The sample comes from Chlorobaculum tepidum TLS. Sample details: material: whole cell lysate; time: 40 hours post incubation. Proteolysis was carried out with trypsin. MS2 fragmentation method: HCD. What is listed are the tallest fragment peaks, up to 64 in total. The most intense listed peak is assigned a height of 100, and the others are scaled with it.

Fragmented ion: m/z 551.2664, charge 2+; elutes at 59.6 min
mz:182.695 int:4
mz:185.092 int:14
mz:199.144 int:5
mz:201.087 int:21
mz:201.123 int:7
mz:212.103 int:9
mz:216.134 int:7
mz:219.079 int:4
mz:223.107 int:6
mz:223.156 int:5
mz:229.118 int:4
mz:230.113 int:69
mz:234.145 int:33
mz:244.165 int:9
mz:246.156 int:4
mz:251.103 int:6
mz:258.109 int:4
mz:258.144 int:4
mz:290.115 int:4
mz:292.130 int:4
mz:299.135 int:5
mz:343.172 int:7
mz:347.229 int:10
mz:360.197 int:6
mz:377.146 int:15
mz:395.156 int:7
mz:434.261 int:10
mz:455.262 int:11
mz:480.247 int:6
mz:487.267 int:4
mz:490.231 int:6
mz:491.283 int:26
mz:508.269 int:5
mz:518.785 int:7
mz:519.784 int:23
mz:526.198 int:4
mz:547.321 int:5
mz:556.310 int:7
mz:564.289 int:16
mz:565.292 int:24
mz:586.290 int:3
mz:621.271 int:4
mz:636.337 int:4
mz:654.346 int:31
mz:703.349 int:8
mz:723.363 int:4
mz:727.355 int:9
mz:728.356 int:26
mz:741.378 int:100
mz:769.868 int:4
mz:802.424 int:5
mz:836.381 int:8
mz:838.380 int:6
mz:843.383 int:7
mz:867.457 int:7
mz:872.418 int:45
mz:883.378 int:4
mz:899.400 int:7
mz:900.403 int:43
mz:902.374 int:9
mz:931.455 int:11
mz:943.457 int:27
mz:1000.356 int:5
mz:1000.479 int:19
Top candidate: TGAMSYGSISK 99%
Modified residues: none
Elemental formula: C46H76N12O17S
Calculated monoisotopic mass: 1100.5172 Da
Precursor error: +0.9 ppm
Backbone bonds with an ion: 9 of 10
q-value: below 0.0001
From protein: Glutamate synthase [NADPH] large chain (gltB, Q8KFC6)
Position in protein: 890-900
Protein's organism: Chlorobaculum tepidum
Precursor neutral mass: 1100.518 Da
Order taken from the database: S10-K11
Matched peaks:
mz:182.695 int:4 <?>
mz:185.092 int:14 <?>
mz:199.144 int:5 <?>
mz:201.087 int:21 <?>
mz:201.123 int:7 <internal-SI>
mz:212.103 int:9 <b3-H2O>
mz:216.134 int:7 <y2-H2O>
mz:219.079 int:4 <internal-MS>
mz:223.107 int:6 <internal-SY-CO>
mz:223.156 int:5 <?>
mz:229.118 int:4 <?>
mz:230.113 int:69 <b3>
mz:234.145 int:33 <y2>
mz:244.165 int:9 <?>
mz:246.156 int:4 <?>
mz:251.103 int:6 <internal-SY>
mz:258.109 int:4 <?>
mz:258.144 int:4 <internal-GSI>
mz:290.115 int:4 <internal-AMS>
mz:292.130 int:4 <?>
mz:299.135 int:5 <?>
mz:343.172 int:7 <?>
mz:347.229 int:10 <y3>
mz:360.197 int:6 <?>
mz:377.146 int:15 <?>
mz:395.156 int:7 <internal-SYGS>
mz:434.261 int:10 <y4>
mz:455.262 int:11 <?>
mz:480.247 int:6 <?>
mz:487.267 int:4 <?>
mz:490.231 int:6 <?>
mz:491.283 int:26 <y5>
mz:508.269 int:5 <?>
mz:518.785 int:7 <?>
mz:519.784 int:23 <?>
mz:526.198 int:4 <?>
mz:547.321 int:5 <?>
mz:556.310 int:7 <?>
mz:564.289 int:16 <?>
mz:565.292 int:24 <?>
mz:586.290 int:3 <?>
mz:621.271 int:4 <?>
mz:636.337 int:4 <y6-H2O>
mz:654.346 int:31 <y6>
mz:703.349 int:8 <?>
mz:723.363 int:4 <y7-H2O>
mz:727.355 int:9 <?>
mz:728.356 int:26 <?>
mz:741.378 int:100 <y7>
mz:769.868 int:4 <?>
mz:802.424 int:5 <?>
mz:836.381 int:8 <?>
mz:838.380 int:6 <?>
mz:843.383 int:7 <?>
mz:867.457 int:7 <?>
mz:872.418 int:45 <y8>
mz:883.378 int:4 <?>
mz:899.400 int:7 <?>
mz:900.403 int:43 <?>
mz:902.374 int:9 <?>
mz:931.455 int:11 <?>
mz:943.457 int:27 <y9>
mz:1000.356 int:5 <?>
mz:1000.479 int:19 <y10>